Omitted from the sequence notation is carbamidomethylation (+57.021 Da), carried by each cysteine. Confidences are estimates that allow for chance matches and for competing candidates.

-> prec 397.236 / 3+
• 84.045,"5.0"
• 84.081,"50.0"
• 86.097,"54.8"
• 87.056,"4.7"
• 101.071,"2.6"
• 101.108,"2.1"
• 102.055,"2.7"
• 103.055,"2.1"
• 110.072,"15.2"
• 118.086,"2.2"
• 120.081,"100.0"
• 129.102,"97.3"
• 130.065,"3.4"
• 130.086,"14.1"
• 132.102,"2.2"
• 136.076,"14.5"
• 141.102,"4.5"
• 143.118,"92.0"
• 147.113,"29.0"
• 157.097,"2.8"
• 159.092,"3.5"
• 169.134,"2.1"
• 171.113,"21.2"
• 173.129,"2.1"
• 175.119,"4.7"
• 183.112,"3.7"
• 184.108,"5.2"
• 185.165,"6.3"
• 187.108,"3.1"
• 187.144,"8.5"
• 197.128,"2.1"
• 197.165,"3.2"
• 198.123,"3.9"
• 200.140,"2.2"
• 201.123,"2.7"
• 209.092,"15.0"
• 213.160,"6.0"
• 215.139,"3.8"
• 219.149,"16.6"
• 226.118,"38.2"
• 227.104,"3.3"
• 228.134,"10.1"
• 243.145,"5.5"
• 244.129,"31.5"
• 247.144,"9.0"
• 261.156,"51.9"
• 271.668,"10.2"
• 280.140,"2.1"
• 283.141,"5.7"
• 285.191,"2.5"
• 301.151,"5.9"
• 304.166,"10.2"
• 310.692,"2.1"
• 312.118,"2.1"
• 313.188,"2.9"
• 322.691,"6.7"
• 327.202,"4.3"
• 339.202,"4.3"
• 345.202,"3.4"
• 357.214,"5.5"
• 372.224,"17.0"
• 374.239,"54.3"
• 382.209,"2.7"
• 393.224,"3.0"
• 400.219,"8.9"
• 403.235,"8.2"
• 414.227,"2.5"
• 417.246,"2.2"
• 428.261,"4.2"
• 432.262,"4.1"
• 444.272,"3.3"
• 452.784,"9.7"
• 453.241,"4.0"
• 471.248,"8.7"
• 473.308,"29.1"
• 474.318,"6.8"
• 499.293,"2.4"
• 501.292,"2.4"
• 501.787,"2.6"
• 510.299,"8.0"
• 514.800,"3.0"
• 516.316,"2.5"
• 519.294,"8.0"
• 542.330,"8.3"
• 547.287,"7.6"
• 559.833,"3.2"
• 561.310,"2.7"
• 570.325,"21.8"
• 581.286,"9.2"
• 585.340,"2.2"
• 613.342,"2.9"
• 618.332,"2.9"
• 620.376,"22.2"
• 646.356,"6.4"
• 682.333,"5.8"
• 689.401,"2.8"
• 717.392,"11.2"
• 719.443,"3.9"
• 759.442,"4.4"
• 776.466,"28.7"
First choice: AVDKGVFVLNK [0.99]
Elemental formula: C55H92N14O15
Observed mass: 1188.686 Da
Termini: one end was not made by the enzyme
Assignments: {"147.11": "y1", "261.16": "y2", "374.24": "y3", "473.31": "y4", "620.38": "y5", "310.69": "y5^2", "719.44": "y6", "776.47": "y7", "452.78": "y8^2", "510.30": "y9^2", "559.83": "y10^2", "171.11": "b2", "570.33": "b6", "717.39": "b7", "129.10": "y1-18", "130.09": "y1-17", "243.15": "y2-18", "244.13": "y2-17", "357.21": "y3-17", "759.44": "y7-17", "444.27": "y8-17^2", "501.29": "y9-18^2", "501.79": "y9-17^2", "453.24": "b5-18", "400.22": "b8-17^2", "143.12": "a2", "542.33": "a6", "689.40": "a7", "157.10": "int. GV", "185.17": "int. VL-28", "200.14": "int. LN-28", "213.16": "int. VL", "219.15": "int. VF-28", "228.13": "int. LN", "247.14": "int. VF", "285.19": "int. KGV", "301.15": "int. DKG", "304.17": "int. GVF", "327.20": "int. VLN", "403.24": "int. GVFV", "432.26": "int. KGVF", "84.08": "Imm-K-17", "86.10": "Imm-L/I", "87.06": "Imm-N", "101.11": "Imm-K", "120.08": "Imm-F"}

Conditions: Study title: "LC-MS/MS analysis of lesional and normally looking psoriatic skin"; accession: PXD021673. Sample from Homo sapiens. The digesting enzyme was trypsin. Fragmentation by HCD; spectra measured on Q Exactive.